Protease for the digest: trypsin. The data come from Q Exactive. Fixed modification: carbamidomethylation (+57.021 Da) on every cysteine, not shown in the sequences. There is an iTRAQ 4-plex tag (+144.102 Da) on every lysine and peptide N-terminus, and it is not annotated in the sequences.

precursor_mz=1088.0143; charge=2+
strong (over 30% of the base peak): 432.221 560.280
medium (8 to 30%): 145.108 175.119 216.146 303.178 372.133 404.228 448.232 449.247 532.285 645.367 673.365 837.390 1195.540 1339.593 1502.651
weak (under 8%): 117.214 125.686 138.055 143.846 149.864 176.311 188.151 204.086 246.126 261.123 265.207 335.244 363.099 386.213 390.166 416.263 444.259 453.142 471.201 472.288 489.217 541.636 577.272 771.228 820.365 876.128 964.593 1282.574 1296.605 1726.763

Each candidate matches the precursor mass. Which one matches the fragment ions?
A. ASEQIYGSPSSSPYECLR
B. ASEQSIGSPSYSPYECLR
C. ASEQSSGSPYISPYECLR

A: ASEQIYGSPSSSPYECLR. Match counts for b and y ions: 13 for A, 8 for B and 8 for C.

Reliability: 0.99
Ion assignments: 175.119 -> y1 | 448.232 -> y3 | 577.272 -> y4 | 837.390 -> y6 | 1195.540 -> y10 | 1282.574 -> y11 | 1339.593 -> y12 | 1502.651 -> y13 | 216.146 -> b1 | 303.178 -> b2 | 432.221 -> b3 | 560.280 -> b4 | 673.365 -> b5 | 820.365 -> y6-NH3 | 1726.763 -> y15-NH3 | 188.151 -> a1 | 404.228 -> a3 | 532.285 -> a4 | 645.367 -> a5 | 261.123 -> internal PY | 390.166 -> internal PYE | 453.142 -> internal YEC | 145.108 -> whole tag